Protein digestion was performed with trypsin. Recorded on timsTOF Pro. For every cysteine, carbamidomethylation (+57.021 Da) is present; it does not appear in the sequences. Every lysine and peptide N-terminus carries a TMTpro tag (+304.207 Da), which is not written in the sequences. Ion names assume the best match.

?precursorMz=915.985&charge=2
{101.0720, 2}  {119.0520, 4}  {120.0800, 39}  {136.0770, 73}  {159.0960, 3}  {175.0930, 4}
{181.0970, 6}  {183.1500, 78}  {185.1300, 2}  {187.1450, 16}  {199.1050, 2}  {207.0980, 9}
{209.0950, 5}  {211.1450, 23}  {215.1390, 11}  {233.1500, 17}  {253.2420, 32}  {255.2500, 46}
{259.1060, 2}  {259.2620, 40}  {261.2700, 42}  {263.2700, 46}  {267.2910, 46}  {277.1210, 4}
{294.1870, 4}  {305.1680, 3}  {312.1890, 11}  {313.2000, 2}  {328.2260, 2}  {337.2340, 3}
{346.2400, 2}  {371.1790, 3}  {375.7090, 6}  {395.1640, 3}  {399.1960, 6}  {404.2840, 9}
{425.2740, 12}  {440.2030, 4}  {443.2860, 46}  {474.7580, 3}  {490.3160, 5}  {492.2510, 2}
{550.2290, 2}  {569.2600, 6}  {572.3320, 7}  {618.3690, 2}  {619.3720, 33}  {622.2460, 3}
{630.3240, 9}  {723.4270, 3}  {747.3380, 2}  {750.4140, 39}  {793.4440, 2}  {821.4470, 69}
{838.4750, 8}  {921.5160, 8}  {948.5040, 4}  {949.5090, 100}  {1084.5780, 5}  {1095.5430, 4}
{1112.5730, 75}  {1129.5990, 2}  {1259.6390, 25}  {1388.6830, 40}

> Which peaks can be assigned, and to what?
233.15 is y2 +TL; 443.29 is y4 +PL; 572.33 is y5 +E; 404.28 is b1 +V; 619.37 is b3 +SQ; 750.41 is b4 +M; 821.45 is b5 +A; 949.51 is b6 +Q; 1112.57 is b7 +Y; 1259.64 is b8 +F; 1388.68 is b9 +E; 215.14 is y2-H2O; 328.23 is y3-H2O; 425.27 is y4-H2O; 1095.54 is b7-NH3; 921.52 is a6; 1084.58 is a7; 183.15 is int PL-CO; 211.15 is int PL; 312.19 is int PLT; 101.07 is imm. Q; 120.08 is imm. F; 136.08 is imm. Y

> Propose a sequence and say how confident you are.
VSQMAQYFEPLTL (near certain)